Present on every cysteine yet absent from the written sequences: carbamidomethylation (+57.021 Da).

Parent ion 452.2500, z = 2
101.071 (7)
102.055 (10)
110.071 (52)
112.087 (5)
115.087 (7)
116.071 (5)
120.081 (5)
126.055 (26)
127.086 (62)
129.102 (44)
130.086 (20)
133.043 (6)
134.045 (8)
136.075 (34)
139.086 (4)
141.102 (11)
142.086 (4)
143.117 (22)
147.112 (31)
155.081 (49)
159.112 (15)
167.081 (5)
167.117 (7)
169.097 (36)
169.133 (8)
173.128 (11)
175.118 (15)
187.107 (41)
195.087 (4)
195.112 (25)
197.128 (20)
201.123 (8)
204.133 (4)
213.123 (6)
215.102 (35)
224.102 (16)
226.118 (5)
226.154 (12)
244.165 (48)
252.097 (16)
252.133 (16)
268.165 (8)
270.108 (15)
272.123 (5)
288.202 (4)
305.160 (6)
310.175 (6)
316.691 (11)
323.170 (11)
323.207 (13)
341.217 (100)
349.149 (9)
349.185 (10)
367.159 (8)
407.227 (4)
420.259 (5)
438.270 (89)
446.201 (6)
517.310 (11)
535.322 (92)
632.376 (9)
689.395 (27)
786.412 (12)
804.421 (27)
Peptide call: VN(deam)GPPPPPK (99%)
Modified residues: deamidation on N2; Formula: C42H66N10O12; Calculated monoisotopic mass: 902.4862 Da; Precursor mass error: -0.8 ppm; Matched intensity: 65%; Protein match: Alpha-1-B glycoprotein like 1 (A1bgl1, F1LYQ4); Residues: 371-379; Species: Rattus norvegicus; Order not shown by the fragments: none
Matched peaks:
- y3, 341.217
- y5, 535.322
- y4, 438.270
- int(GP-CO), 127.086
- int(GP), 155.081
- y2, 244.165
- y1-H2O, 129.102
- a2, 187.107
- b2, 215.102
- y1, 147.112
- y7, 689.395
- y8, 804.421
- int(PP), 195.112
- y1-NH3, 130.086
- int(GPP), 252.133
- int(N(deam)GP), 270.108
- y3-H2O, 323.207
- y2-H2O, 226.154
- y6^2, 316.691
- int(GPPP), 349.185
- y6, 632.376
- y5^2, 268.165
- int(N(deam)GPP), 367.159
- int(PP-CO), 167.117
- y4-H2O, 420.259
- b3, 272.123

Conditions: The sample material stems from Rattus norvegicus. Conditions of this sample: method: nanoLC-MS/MS, data-dependent acquisition, label-free. The sample was digested using trypsin.